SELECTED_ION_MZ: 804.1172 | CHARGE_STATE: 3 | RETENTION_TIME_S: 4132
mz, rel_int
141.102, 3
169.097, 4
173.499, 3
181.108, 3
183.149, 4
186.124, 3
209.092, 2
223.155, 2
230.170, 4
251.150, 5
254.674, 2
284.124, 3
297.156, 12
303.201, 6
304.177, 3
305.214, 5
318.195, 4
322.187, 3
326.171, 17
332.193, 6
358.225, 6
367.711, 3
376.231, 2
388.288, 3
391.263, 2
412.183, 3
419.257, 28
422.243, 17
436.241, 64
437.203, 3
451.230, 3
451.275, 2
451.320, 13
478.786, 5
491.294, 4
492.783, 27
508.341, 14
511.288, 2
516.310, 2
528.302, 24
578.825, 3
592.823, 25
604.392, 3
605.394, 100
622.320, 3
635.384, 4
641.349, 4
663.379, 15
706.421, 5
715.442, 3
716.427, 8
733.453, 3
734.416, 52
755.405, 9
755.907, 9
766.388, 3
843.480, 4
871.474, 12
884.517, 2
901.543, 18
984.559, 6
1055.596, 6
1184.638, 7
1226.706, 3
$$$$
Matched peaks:
141.102 → int. PA-CO
169.097 → int. PA
223.155 → int. HL-CO
251.150 → int. HL
254.674 → y2^2+
284.124 → int. DPA
297.156 → int. PAQ
303.201 → y3^2+
305.214 → whole tag
322.187 → int. AHL
326.171 → int. PLD
391.263 → a1
412.183 → int. DPAQ
419.257 → b1
436.241 → b5^2+
451.230 → int. HLAE
451.275 → y6^2+
451.320 → y1
492.783 → b6^2+
508.341 → y2
516.310 → b2
528.302 → b7^2+
592.823 → b8^2+
605.394 → y3
622.320 → int. PLDPAQ
635.384 → a3
641.349 → b9^2+
663.379 → b3
706.421 → a4
715.442 → y4-H2O
716.427 → y4-NH3
733.453 → y4
734.416 → b4
755.405 → b11^2+
755.907 → b11^2+ 13C
843.480 → a5
871.474 → b5
884.517 → y6-NH3
901.543 → y6
984.559 → b6
1055.596 → b7
1184.638 → b8
1226.706 → y9
Call: (+304.21)-NPFAHLAEPLDPAQPGK(+304.21)
Estimated confidence: 99%
Modified residues: a TMTpro tag on the N-terminus and a TMTpro tag on K17
Formula: C98[13C]14H174N24[15N]4O30
Theoretical neutral mass: 2409.3302 Da
Explained intensity: 86%
Bonds covered: 14 of 16
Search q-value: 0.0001
From protein: Cytoplasmic aconitate hydratase (Aco1, Q63270)
Location: 3-19
Taxon: Rattus norvegicus

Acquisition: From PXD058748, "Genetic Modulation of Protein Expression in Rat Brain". Organism(s): Rattus norvegicus. Sample conditions: material: whole brain. Proteolysis: trypsin. Acquisition: HCD on Orbitrap Fusion.